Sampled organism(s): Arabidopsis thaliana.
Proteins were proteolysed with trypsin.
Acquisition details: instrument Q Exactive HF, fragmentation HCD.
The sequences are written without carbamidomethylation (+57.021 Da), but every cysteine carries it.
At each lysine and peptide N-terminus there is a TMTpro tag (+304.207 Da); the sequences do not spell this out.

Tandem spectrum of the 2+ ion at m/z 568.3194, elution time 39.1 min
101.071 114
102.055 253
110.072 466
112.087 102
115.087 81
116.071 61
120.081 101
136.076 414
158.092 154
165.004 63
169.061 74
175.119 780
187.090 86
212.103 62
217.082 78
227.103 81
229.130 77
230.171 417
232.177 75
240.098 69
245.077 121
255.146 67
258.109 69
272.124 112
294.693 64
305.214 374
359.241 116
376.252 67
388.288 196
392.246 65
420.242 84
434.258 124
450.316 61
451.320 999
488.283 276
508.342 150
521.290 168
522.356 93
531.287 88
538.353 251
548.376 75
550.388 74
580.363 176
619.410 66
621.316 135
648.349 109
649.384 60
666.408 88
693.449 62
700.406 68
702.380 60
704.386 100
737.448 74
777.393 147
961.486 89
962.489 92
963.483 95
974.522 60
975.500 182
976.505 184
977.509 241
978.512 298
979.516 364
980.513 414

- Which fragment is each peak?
  y(1) at 175.12, y(3) at 359.24, y(4) at 488.28, y(6) at 702.38, b(1) at 434.26, b(3) at 648.35, b(4) at 777.39, y(1)-NH3 at 158.09, y(2)-NH3 at 229.13, imm(E) at 102.06, imm(R-NH3) at 112.09, intact tag at 305.21

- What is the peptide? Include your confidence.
  EVDELAR (prob. 95%)

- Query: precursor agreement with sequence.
  The calculated m/z is 568.3175, so the error is +3.3 ppm.

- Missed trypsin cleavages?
  None present.